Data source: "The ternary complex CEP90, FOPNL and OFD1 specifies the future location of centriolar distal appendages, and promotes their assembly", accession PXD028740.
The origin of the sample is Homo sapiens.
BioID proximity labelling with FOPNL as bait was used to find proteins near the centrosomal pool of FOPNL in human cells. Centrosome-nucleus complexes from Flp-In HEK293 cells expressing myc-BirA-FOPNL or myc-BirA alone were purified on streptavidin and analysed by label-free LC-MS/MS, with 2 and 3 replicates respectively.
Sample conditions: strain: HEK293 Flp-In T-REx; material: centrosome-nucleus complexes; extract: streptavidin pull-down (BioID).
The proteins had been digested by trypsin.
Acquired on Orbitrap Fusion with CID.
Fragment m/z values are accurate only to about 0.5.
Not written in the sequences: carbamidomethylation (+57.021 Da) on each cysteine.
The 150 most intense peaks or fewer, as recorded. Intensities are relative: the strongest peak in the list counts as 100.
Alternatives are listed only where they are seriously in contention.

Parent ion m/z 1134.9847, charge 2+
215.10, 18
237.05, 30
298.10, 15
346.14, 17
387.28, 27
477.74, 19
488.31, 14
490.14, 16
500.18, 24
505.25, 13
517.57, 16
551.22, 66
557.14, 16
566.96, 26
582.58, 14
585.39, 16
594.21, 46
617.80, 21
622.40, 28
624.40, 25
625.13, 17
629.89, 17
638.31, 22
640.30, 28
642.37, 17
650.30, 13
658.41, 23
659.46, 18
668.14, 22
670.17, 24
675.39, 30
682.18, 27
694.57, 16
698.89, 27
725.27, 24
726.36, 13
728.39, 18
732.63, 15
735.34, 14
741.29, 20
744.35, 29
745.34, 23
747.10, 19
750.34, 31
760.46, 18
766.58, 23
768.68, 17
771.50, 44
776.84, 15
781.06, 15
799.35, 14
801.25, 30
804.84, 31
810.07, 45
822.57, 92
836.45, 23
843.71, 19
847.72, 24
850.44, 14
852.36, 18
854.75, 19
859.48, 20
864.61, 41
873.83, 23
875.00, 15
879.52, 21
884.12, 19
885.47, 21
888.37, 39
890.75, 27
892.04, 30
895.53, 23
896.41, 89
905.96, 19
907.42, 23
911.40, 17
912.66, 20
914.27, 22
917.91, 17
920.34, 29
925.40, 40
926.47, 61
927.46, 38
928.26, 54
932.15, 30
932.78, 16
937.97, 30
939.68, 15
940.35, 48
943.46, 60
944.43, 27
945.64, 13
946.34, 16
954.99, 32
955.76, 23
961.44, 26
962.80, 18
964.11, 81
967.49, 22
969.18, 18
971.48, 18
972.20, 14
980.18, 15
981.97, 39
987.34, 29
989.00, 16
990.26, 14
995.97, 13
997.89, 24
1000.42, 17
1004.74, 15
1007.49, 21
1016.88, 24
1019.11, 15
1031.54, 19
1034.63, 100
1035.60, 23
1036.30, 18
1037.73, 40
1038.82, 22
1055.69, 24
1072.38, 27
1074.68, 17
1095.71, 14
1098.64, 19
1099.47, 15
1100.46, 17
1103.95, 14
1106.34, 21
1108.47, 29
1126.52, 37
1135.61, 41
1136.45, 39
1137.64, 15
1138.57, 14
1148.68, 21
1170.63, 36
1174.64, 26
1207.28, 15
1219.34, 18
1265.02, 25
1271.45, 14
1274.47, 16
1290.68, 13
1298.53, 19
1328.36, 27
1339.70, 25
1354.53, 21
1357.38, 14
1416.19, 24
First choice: TPEGDASPSTPEENETTTTSAF
Probability correct: 0.80
Precursor neutral mass: 2267.955 Da
Fragment matches:
b10	943.46
b10-18	925.40
y2	237.05
b7-18	640.30
b10 iso1	944.43
b5	500.18
b7	658.41
b13	1298.53
y7	728.39
y9	971.48
y10	1100.46